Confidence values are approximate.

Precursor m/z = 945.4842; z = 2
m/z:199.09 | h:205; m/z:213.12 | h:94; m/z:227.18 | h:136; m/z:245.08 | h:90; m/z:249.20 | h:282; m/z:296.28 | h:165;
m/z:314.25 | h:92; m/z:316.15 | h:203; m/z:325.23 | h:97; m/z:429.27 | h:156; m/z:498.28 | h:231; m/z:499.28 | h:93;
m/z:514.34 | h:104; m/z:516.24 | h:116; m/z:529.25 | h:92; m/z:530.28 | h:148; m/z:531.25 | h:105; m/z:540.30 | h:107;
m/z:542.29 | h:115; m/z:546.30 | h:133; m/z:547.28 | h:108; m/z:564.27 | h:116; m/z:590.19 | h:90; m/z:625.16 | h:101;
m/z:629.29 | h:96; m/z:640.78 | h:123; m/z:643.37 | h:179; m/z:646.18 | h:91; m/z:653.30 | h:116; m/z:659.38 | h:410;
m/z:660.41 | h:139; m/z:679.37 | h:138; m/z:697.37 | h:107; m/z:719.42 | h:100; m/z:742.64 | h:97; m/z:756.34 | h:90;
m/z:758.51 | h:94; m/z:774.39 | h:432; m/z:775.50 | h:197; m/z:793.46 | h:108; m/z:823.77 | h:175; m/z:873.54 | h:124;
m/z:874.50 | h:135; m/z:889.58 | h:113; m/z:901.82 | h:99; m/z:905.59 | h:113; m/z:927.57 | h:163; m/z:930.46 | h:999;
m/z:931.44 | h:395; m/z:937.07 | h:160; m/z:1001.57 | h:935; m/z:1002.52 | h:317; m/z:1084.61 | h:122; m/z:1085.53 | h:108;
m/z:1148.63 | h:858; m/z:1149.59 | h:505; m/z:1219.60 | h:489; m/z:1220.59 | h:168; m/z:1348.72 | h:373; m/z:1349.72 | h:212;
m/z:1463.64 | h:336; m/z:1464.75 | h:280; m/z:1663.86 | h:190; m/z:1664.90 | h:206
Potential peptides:
  ILSLDEAFAGVDEQNIR (70%)
  IISLDEAFAGVDEQNIR (30%)
Leucine and isoleucine cannot be told apart here.
Explained peaks (first sequence): 530.28 = y4; 659.38 = y5; 774.39 = y6; 873.54 = y7; 930.46 = y8; 1001.57 = y9; 1148.63 = y10; 1219.60 = y11; 1348.72 = y12; 1463.64 = y13; 1663.86 = y15; 227.18 = b2; 314.25 = b3; 542.29 = b5; 889.58 = b8; 756.34 = y6-H2O; 296.28 = b3-H2O; 653.30 = b6-H2O; 199.09 = a2; 514.34 = a5; 643.37 = a6; 660.41 = y5 isotope; 775.50 = y6 isotope; 931.44 = y8 isotope; 1002.52 = y9 isotope; 1149.59 = y10 isotope; 1220.59 = y11 isotope; 1349.72 = y12 isotope; 1464.75 = y13 isotope; 1664.90 = y15 isotope

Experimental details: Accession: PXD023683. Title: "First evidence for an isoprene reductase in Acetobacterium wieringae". Sample details: organism: enrichment culture (Acetobacterium wieringae and Comamonas sp.); material: cells; medium: H2/bicarbonate minimal medium; treatment: no isoprene; time: 10 days. The proteins had been digested by trypsin. The peptide ions were fragmented by HCD; the mass spectrometer was Orbitrap Fusion Lumos. Fragment masses are of low resolution, good to about 0.5 m/z.